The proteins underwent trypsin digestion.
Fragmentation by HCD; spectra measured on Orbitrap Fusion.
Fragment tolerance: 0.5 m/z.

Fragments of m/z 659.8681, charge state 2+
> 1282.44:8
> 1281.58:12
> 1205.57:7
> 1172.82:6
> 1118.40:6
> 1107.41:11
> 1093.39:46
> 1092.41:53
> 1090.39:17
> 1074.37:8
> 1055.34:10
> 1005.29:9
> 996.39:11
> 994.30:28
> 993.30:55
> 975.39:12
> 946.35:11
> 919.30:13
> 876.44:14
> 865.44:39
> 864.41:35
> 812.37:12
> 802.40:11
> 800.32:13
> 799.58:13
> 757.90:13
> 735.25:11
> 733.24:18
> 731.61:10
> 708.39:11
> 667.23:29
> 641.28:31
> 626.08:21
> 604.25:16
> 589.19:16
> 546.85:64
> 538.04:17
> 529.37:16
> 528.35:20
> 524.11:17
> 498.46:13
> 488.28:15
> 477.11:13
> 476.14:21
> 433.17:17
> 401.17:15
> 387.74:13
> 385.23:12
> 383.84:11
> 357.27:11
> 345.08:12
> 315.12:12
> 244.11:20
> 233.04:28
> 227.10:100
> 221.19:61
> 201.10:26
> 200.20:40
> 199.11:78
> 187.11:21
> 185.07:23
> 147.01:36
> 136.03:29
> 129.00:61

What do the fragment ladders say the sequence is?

A neutral mass of 1317.722 Da follows from the precursor at m/z 659.8681 with charge 2+.

In the y series, reading runs from the C-terminus and begins at water plus a proton (19.018):
y1 147.01: +127.99 = K/Q
y? 476.14: +329.13 = a gap that this step does not resolve
y? 604.25: +128.11 = K/Q
y? 733.24: +128.99 = E
y? 864.41: +131.17 = M
y? 993.30: +128.89 = E
y? 1092.41: +99.11 = V
y? 1205.57: +113.16 = L/I
Subtracting the last y ion from MH+: 113.16 = L/I

Sequence with mass gaps: LLVEME(K/Q){329.13}(K/Q). Read L as L or I.

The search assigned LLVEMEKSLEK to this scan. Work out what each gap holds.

329.13 = SLE (calculated 329.159)
Calculated mass 1317.721 Da; observed 1317.722 Da.

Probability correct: 99%
Peak assignments:
  147.01 y1+
  476.14 y4+
  604.25 y5+
  733.24 y6+
  864.41 y7+
  993.30 y8+
  1092.41 y9+
  546.85 y9++
  1205.57 y10+
  227.10 b2+
  129.00 y1-H2O+
  975.39 y8-H2O+
  1074.37 y9-H2O+
  199.11 a2+
  994.30 y8+ iso1
  1093.39 y9+ iso1